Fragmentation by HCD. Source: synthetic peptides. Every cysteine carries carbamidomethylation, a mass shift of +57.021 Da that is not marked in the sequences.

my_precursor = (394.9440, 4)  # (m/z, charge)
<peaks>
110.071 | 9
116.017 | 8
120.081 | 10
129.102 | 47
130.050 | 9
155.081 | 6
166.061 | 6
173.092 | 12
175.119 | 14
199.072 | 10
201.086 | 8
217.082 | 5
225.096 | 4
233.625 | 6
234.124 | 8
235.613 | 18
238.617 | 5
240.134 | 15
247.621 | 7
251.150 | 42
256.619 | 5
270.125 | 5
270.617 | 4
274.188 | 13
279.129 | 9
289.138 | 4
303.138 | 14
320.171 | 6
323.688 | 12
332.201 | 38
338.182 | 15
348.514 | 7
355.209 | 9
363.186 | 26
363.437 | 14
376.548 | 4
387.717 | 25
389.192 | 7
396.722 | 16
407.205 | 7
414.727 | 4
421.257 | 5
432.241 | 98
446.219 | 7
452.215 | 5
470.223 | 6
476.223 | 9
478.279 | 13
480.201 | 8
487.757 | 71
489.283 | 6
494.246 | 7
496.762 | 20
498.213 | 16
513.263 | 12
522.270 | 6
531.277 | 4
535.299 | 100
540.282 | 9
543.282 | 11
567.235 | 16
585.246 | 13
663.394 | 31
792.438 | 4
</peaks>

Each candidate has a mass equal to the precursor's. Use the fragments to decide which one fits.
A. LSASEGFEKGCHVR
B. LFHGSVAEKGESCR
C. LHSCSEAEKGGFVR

C: LHSCSEAEKGGFVR. Matches (b and y ions) = 2 for A, 2 for B and 16 for C.

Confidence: firm
Fragment matches:
110.071  imm. H
120.081  imm. F
173.092  internal EA-CO
175.119  y1
199.072  internal SE-H2O
201.086  internal EA
217.082  internal SE
251.150  b2
274.188  y2
320.171  b3-H2O
323.688  y6-NH3²⁺
332.201  y6²⁺
338.182  b3
387.717  y7-H2O²⁺
396.722  y7²⁺
421.257  y3
432.241  y8²⁺
478.279  y4
480.201  b4-H2O
487.757  y9-H2O²⁺
496.762  y9²⁺
498.213  b4
531.277  y10-H2O²⁺
535.299  y5
540.282  y10²⁺
567.235  b5-H2O
585.246  b5
663.394  y6
792.438  y7